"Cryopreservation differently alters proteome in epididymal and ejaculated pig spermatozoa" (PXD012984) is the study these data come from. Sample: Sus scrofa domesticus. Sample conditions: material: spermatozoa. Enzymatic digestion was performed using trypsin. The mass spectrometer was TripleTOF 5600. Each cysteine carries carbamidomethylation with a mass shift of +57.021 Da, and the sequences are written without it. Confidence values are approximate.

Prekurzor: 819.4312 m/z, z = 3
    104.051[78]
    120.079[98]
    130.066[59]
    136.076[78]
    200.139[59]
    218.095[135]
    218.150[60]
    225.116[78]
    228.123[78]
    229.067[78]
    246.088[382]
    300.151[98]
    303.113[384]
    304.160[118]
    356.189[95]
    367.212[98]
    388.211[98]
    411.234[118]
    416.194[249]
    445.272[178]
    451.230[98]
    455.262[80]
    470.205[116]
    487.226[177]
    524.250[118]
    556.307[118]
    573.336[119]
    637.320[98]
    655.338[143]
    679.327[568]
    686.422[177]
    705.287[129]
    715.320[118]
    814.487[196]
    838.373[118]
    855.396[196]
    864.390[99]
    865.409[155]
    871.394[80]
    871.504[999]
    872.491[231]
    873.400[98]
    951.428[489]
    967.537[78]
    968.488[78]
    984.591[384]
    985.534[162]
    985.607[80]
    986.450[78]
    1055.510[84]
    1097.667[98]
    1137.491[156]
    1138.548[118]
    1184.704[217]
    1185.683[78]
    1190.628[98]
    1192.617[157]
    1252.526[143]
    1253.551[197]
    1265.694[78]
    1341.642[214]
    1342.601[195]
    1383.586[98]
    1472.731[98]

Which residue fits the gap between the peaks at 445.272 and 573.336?
The observed gap, 128.064, agrees with the residue mass of glutamine (Q), 128.059.

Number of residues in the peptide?
It contains 24 residues.

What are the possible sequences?
NMGLAPLSSDNTASLIGQLQNIAK
Probability: 99%
Next best: -

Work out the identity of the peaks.
871.504 (y8) | 303.113 (b3) | 984.591 (y9) | 246.088 (b2) | 416.194 (b4) | 1184.704 (y11) | 814.487 (y7) | 1342.601 (b14-NH3) | 445.272 (y4) | 487.226 (b5) | 686.422 (y6) | 985.534 (y19^2+) | 218.095 (a2) | 573.336 (y5) | 556.307 (y5-NH3) | 470.205 (b5-NH3) | 1097.667 (y10) | 1472.731 (b15) | 104.051 (immonium M) | 229.067 (b2-NH3) | 986.450 (b10) | 218.150 (y2) | 200.139 (y2-H2O)

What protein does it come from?
T-complex 11 (TCP11, A0A8D0Q8N3), residues 390 to 413 (not unique: other genes encoding it, 2).

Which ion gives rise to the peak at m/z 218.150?
m/z 218.150 is labelled y2, which refers to the last 2 residues (AK), charge 1+.